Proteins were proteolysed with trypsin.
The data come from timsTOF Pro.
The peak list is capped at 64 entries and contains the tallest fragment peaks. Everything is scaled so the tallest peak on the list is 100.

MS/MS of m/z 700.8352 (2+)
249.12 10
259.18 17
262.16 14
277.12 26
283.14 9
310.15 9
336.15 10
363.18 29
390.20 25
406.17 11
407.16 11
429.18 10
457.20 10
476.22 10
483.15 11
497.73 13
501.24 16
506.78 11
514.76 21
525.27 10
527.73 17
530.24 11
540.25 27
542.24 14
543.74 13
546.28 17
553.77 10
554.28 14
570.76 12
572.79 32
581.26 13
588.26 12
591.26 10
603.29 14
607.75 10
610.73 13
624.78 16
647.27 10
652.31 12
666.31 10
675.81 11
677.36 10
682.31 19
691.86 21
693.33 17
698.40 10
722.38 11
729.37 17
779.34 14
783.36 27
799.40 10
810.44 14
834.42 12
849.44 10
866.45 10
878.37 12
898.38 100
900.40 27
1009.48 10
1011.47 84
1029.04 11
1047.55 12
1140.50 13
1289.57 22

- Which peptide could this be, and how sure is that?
  LFEIDTTSMSEK, 0.99

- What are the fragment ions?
  363.18 y3, 581.26 y5, 682.31 y6, 783.36 y7, 898.38 y8, 1011.47 y9, 1140.50 y10, 570.76 y10^2, 390.20 b3, 476.22 y4-H2O, 497.73 y9-NH3^2, 407.16 internal TSMS

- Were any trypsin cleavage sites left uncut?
  The peptide contains none.

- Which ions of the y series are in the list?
  y3, y5, y6, y7, y8, y9 and y10.